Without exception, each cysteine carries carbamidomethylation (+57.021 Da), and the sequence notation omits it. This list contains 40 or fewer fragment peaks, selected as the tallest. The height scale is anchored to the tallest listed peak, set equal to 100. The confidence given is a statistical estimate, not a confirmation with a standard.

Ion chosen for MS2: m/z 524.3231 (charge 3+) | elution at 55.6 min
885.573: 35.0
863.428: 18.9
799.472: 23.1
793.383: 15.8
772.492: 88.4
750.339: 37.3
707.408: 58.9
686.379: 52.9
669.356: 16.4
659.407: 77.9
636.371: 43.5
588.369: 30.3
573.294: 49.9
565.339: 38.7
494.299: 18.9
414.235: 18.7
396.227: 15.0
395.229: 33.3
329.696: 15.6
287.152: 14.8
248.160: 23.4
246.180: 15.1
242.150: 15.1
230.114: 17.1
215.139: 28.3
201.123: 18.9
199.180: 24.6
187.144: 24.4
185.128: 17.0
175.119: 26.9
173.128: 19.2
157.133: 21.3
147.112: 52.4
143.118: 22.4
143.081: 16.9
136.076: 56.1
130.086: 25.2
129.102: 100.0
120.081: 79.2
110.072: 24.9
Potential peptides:
* SKTQQILLATQLVK (prob. 0.99)
Modifications: none
Elemental formula: C70H127N19O21
Precursor mass error: +1.3 ppm
Bonds covered: 7 of 13
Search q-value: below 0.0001
Protein match: T-complex protein 1 subunit epsilon (100115898, A0A7M7G6V9)
Order taken from the database: S1-Q5, T10-L12
Peak assignments: 129.10 (y1-H2O), 130.09 (y1-NH3), 147.11 (y1), 246.18 (y2), 287.15 (b5++), 414.24 (internal LATQ), 573.29 (b5), 588.37 (y5), 659.41 (y6), 669.36 (b6-NH3), 686.38 (b6), 772.49 (y7), 799.47 (b7), 885.57 (y8)

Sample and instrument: The analysed material came from Nasonia vitripennis. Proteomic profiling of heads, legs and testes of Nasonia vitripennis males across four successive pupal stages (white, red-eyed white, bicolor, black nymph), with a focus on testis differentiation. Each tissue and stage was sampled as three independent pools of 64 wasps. Enzyme used for proteolysis: trypsin. Run on Q Exactive HF.